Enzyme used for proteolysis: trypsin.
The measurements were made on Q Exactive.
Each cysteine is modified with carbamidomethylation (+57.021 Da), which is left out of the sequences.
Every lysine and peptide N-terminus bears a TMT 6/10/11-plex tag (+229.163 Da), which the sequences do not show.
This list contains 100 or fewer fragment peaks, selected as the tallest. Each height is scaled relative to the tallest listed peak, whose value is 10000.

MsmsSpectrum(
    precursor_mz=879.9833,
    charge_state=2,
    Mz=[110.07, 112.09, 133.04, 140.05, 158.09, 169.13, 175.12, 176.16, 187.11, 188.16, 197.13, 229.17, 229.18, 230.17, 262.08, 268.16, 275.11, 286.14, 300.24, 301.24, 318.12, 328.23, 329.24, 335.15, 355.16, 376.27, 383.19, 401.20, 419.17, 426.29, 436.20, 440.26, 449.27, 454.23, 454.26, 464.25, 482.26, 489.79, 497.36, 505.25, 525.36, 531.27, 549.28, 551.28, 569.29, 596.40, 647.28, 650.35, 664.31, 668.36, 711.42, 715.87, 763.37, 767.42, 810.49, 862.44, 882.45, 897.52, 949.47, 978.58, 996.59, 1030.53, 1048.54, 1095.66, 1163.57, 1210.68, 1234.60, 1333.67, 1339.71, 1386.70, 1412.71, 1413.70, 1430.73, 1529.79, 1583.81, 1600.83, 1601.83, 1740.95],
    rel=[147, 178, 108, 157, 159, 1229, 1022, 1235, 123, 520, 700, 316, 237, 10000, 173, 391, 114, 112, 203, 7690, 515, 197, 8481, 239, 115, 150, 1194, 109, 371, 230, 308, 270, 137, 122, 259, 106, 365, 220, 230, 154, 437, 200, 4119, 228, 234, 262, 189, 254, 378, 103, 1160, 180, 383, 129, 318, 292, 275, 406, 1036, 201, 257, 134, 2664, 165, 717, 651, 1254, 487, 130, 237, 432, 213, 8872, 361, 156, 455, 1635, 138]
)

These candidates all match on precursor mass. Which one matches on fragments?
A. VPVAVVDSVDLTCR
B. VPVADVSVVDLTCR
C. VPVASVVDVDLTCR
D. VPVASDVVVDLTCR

Candidate B, VPVADVSVVDLTCR. Matched b and y ions by option: 18 for A, 24 for B, 18 for C and 20 for D.

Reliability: 99%
Identified fragments: {"y1": 175.12, "y2": 335.15, "y3": 436.20, "y4": 549.28, "y5": 664.31, "y6": 763.37, "y7": 862.44, "y8": 949.47, "y9": 1048.54, "y10": 1163.57, "y11": 1234.60, "y12": 1333.67, "y13": 1430.73, "y13 2+": 715.87, "b1": 329.24, "b2": 426.29, "b3": 525.36, "b4": 596.40, "b5": 711.42, "b6": 810.49, "b7": 897.52, "b8": 996.59, "b9": 1095.66, "b10": 1210.68, "y1-NH3": 158.09, "y2-NH3": 318.12, "y3-NH3": 419.17, "y4-H2O": 531.27, "y5-NH3": 647.28, "y9-H2O": 1030.53, "y13-H2O": 1412.71, "y13-NH3": 1413.70, "b8-H2O": 978.58, "a1": 301.24, "a3": 497.36, "internal PV-CO": 169.13, "internal VS": 187.11, "internal PV": 197.13, "internal TC": 262.08, "internal PVA": 268.16, "internal VAD": 286.14, "internal PVAD": 383.19, "internal DVSV": 401.20, "internal PVADV": 482.26, "internal PVADVS": 569.29, "immonium R-NH3": 112.09, "immonium C(cam)": 133.04, "intact tag": 230.17}